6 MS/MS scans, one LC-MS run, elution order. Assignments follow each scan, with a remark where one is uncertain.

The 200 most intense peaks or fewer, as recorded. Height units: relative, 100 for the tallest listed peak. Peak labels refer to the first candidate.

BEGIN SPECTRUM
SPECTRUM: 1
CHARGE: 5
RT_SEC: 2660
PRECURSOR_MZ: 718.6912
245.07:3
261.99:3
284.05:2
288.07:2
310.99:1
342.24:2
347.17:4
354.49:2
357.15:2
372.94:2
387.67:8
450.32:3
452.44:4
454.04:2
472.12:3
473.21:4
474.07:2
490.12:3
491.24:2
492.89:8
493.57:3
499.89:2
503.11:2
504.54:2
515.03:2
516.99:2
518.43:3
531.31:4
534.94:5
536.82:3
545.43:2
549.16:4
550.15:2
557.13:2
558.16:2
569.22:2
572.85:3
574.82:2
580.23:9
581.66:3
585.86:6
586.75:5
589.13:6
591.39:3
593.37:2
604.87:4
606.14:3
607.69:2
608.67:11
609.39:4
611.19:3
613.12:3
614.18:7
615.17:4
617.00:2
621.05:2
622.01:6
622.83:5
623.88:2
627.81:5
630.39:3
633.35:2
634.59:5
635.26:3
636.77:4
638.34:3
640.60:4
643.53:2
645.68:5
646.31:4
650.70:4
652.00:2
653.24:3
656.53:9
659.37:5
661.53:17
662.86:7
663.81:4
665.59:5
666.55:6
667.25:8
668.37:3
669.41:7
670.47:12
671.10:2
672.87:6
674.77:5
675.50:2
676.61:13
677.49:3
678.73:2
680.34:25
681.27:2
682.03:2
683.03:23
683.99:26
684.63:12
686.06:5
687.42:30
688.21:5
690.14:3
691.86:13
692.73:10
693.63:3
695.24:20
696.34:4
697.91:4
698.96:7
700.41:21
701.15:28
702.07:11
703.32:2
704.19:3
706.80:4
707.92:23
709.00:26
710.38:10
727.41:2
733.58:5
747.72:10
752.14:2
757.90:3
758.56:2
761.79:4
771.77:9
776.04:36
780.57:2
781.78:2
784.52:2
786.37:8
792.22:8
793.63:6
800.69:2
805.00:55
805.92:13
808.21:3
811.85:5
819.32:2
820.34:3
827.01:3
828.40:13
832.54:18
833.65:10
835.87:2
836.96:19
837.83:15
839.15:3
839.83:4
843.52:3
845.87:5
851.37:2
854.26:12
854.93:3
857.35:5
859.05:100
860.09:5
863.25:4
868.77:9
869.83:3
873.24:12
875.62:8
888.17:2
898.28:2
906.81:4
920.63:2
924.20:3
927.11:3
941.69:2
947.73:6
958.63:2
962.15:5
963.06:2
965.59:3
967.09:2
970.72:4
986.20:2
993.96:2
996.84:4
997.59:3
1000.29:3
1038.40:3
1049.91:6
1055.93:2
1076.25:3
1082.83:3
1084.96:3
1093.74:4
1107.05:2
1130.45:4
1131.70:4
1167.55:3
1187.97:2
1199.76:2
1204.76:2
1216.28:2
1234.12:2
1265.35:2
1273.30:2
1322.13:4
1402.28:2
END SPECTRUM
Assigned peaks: 580.23 y11++, 490.12 b5, 792.22 b22+++, 776.04 y22-H2O+++ or y22-NH3+++
Candidate peptides:
#1 TGSEDGC[Carbamidomethyl]C[Carbamidomethyl]GHGEADREGASYYNGPGGYVHGTESR | 0.90

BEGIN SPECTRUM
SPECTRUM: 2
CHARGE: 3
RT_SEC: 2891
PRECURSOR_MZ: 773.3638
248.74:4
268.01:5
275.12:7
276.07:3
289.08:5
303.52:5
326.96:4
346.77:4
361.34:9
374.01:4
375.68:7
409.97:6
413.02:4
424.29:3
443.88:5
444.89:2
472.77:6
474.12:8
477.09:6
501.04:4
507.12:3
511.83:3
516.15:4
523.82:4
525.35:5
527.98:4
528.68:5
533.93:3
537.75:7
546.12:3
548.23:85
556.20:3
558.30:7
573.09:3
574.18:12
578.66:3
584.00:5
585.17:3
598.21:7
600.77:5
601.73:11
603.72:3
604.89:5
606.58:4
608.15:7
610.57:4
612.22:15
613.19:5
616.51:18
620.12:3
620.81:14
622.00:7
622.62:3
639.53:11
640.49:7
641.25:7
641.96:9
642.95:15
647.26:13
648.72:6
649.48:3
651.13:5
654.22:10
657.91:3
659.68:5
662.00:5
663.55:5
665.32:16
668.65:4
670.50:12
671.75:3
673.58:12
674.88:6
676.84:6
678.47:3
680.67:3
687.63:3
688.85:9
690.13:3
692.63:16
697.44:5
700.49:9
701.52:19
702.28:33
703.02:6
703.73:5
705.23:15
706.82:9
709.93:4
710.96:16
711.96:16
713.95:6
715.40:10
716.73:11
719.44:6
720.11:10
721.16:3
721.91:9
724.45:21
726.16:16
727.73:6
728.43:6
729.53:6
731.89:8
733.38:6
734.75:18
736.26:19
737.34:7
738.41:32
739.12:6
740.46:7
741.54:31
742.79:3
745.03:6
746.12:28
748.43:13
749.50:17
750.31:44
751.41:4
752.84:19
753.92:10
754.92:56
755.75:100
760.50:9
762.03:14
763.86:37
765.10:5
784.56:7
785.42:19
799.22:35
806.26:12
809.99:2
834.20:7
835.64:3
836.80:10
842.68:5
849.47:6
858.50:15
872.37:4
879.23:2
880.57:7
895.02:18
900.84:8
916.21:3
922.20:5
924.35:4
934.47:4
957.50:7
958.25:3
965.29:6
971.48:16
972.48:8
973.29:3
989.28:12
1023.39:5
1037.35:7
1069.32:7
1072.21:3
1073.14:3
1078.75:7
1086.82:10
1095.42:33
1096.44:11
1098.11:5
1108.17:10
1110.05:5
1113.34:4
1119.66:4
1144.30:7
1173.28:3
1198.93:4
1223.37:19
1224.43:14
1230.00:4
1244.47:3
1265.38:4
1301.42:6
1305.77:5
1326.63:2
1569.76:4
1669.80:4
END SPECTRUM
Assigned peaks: 275.12 y2 +QK, 1095.42 y9, 692.63 y11++ +C[Carbamidomethyl]E, 736.26 y12++ +S, 750.31 b7, 934.47 b9 +PS, 1223.37 b11 +C[Carbamidomethyl]E, 612.22 b11++, 734.75 b13++ +PM[Oxidation], 799.22 b14++ +E, 705.23 y6-NH3, 548.23 b10++ or y9++, 751.41 b7 isotope, 1096.44 y9 isotope
Candidate peptides:
#1 KPTPNLVPSC[Carbamidomethyl]EPM[Oxidation]ESC[Carbamidomethyl]TVQK | 0.99

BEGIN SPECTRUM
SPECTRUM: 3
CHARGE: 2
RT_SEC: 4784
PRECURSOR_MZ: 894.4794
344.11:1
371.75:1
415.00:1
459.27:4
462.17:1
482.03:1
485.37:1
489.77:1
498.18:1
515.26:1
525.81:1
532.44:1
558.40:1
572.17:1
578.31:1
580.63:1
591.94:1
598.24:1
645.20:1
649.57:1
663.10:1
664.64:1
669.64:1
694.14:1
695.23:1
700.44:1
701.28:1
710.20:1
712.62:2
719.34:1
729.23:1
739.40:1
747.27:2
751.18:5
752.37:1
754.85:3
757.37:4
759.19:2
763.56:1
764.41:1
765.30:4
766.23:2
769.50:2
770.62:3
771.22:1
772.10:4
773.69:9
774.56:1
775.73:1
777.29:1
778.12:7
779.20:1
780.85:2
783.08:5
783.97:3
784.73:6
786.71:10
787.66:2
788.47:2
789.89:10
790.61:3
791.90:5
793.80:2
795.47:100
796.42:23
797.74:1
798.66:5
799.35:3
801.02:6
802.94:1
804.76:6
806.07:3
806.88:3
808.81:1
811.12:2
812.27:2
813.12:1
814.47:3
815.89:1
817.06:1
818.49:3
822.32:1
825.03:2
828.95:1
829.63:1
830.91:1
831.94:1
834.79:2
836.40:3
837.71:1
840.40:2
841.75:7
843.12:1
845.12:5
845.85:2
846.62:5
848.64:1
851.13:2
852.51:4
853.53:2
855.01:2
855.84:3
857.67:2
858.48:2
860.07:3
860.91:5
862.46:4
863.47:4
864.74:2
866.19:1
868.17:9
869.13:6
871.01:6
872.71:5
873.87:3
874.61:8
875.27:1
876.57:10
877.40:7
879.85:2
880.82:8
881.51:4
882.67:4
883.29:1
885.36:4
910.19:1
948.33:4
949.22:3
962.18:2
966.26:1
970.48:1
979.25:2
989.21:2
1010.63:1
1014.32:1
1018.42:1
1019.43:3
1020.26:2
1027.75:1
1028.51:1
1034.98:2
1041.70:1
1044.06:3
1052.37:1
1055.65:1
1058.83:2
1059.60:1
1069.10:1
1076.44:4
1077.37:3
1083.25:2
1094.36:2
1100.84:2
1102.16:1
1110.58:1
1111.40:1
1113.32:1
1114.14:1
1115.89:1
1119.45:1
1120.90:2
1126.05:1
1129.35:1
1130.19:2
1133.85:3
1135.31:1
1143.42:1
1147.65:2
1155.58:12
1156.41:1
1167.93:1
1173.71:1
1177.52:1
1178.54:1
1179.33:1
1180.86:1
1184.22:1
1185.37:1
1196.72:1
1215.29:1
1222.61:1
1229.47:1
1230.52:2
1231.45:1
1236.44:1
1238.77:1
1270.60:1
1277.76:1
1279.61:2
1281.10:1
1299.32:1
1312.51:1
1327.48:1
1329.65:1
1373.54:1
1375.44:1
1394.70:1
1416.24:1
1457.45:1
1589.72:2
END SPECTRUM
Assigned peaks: 459.27 y5, 1019.43 y11, 1076.44 y12 +G, 795.47 y17++, 840.40 b9, 1230.52 b13, 874.61 y9-NH3, 786.71 y17-H2O++, 1077.37 y12 isotope, 1231.45 b13 isotope
Candidate peptides:
#1 VVPVDTTGAGDAFVGALAK | 0.99

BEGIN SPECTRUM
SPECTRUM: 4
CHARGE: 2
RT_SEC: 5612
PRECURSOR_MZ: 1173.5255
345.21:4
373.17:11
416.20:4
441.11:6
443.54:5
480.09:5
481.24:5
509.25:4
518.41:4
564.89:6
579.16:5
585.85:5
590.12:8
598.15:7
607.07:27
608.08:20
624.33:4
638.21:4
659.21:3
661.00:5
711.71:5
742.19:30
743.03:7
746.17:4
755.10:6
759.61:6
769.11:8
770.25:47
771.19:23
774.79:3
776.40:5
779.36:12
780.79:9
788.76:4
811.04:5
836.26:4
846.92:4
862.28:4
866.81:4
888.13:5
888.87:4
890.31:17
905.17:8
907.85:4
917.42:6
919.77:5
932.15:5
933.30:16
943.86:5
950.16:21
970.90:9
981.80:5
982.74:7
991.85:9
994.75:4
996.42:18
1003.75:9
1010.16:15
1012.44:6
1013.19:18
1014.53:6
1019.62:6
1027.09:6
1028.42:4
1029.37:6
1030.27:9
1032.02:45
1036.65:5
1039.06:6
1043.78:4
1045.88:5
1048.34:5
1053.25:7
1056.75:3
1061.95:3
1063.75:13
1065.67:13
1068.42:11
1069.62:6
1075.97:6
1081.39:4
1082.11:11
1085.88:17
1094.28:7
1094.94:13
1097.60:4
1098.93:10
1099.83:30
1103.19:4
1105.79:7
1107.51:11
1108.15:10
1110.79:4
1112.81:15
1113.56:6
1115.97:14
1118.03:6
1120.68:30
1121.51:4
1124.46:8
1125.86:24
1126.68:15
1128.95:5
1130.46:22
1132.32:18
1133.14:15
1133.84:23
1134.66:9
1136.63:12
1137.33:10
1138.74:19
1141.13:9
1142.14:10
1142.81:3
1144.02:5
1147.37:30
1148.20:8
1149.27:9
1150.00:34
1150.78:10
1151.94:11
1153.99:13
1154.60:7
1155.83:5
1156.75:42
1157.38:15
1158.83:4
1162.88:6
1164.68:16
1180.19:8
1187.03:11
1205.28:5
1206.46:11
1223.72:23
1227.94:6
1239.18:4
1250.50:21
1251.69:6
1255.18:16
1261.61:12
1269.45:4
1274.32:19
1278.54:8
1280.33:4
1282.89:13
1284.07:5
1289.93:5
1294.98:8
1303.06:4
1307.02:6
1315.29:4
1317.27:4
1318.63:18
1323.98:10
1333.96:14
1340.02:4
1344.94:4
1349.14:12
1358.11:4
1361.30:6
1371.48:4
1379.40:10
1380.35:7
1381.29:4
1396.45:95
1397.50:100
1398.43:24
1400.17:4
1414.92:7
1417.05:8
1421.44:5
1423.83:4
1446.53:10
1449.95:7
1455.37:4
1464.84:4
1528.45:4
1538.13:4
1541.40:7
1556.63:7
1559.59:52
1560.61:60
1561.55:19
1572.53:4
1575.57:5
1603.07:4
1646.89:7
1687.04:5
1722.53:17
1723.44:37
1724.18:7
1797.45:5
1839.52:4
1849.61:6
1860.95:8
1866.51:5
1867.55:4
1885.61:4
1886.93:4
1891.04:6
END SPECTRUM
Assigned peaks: 480.09 y3 +WFK, 1013.19 y8, 1396.45 y12, 1559.59 y13 +Y, 1722.53 y14 +Y, 1885.61 y15 +Y, 950.16 b8, 1446.53 b13, 1866.51 b17, 590.12 y5-H2O, 1379.40 y12-NH3, 373.17 b4-NH3, 607.07 b6-NH3, 769.11 b7-H2O, 770.25 b7-NH3, 932.15 b8-H2O, 933.30 b8-NH3, 1029.37 b9-H2O, 1030.27 b9-NH3, 1315.29 b12-H2O, 1849.61 b17-NH3, 1164.68 precursor-H2O++, 771.19 b7-NH3 isotope, 1380.35 y12-NH3 isotope, 1397.50 y12 isotope, 1560.61 y13 isotope
Candidate peptides:
#1 QGFGAYYYPNGDIYEGAWFK | 0.90

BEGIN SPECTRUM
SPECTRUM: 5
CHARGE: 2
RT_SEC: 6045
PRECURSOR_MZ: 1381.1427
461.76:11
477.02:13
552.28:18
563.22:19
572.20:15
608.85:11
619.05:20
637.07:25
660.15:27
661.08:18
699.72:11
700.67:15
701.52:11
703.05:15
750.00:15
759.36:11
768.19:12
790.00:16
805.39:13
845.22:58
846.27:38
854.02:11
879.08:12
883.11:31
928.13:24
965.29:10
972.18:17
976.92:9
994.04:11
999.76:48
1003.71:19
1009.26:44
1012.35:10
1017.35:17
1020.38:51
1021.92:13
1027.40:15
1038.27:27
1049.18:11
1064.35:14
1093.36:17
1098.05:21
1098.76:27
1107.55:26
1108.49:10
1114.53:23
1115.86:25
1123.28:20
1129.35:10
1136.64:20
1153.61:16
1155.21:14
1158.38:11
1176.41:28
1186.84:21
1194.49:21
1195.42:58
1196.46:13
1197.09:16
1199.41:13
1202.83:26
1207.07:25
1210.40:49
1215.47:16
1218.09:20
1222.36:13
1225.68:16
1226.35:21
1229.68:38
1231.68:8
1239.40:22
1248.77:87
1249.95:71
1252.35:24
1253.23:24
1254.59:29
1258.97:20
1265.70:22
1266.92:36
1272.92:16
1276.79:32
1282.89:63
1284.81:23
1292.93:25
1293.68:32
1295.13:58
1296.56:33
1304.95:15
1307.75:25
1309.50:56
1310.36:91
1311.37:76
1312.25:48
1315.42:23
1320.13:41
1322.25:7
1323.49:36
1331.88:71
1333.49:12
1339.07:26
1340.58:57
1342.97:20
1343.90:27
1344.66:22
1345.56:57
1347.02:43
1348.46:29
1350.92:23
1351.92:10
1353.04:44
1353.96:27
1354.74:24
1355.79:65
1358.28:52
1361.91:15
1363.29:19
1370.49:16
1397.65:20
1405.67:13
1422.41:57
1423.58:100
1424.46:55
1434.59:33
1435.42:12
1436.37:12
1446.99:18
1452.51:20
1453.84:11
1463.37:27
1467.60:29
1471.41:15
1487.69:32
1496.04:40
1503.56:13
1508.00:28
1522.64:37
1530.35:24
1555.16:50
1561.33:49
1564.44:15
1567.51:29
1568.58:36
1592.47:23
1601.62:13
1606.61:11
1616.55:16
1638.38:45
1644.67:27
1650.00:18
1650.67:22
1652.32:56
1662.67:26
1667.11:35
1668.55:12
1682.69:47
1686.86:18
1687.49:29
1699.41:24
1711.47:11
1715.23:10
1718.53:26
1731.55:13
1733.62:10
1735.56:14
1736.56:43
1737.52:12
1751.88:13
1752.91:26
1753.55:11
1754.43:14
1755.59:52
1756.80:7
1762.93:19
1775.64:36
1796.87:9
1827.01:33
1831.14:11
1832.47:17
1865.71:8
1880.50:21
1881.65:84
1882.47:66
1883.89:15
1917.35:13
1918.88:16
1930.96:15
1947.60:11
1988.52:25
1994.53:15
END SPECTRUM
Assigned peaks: 572.20 y5, 845.22 y8 +SGE, 1107.55 y10 +VY, 1194.49 y11 +S, 1309.50 y12 +D, 1422.41 y13 +L, 1650.67 y15 +EV, 1751.88 y16 +T, 768.19 b6, 1452.51 b12, 1567.51 b13 +D, 1753.55 b15 +SV, 1093.36 b9-H2O, 1222.36 b10-H2O, 1322.25 b11-NH3, 1735.56 b15-H2O, 846.27 y8 isotope, 1108.49 y10 isotope, 1754.43 b15 isotope
Candidate peptides:
#1 ISEYDC[Carbamidomethyl]IETEVLDSVYSGELSPQK | 0.90

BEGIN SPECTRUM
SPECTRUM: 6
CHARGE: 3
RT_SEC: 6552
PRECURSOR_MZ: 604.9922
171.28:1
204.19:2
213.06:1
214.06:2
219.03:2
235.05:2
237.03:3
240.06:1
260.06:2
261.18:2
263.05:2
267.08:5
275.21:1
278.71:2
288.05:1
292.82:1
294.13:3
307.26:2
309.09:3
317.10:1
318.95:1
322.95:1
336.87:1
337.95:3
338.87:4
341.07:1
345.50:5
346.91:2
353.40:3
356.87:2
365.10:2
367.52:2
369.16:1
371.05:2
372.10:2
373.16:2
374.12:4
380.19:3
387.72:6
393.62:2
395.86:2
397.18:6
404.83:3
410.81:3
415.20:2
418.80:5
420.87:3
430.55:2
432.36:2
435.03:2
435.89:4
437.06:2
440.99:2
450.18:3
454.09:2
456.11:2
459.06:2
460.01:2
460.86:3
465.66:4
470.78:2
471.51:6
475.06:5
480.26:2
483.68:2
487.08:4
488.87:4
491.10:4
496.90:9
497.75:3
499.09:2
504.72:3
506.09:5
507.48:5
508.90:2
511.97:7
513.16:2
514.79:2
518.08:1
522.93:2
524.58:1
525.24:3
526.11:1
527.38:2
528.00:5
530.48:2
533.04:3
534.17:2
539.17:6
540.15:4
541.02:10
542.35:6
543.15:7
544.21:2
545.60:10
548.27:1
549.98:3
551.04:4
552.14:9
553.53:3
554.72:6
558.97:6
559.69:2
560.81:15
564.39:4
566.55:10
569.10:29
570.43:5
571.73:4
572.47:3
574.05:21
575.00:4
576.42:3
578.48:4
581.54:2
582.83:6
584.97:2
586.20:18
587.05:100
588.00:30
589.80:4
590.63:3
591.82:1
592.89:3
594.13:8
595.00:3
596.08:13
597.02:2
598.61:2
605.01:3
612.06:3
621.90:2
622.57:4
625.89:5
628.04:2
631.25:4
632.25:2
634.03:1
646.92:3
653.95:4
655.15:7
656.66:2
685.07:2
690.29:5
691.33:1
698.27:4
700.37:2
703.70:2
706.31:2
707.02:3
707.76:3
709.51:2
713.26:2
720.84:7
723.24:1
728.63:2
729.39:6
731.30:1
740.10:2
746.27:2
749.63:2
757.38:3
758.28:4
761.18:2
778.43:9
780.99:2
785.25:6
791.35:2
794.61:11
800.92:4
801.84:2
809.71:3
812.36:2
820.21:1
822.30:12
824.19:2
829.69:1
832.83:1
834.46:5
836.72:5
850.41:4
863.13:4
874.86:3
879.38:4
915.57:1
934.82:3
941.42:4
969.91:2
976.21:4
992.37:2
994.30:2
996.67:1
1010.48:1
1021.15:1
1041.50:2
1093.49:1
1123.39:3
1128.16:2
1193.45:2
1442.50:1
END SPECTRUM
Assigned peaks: 879.38 b8, 496.90 b9++ +L, 586.20 y5-NH3
Candidate peptides:
#1 LLFATDM[Oxidation]ALMSMVLLK | 0.75
#2 LLFATDMALM[Oxidation]SMVLLK | 0.15

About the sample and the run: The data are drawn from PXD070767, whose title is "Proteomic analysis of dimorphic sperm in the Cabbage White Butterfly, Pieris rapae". Organism of origin: Pieris rapae rapae. The study characterizes the sperm proteome of the Cabbage White butterfly, comparing fertilizing eupyrene sperm with anucleate apyrene sperm. Sperm morphs were separated by panning from wild-caught adult males, pooled three males per biological replicate (six per morph), and analyzed label-free with technical replicates. Proteolysis was carried out with trypsin. Instrument = Orbitrap Fusion Lumos; fragmentation = CID. The fragment scans are low resolution (about ±0.5 m/z).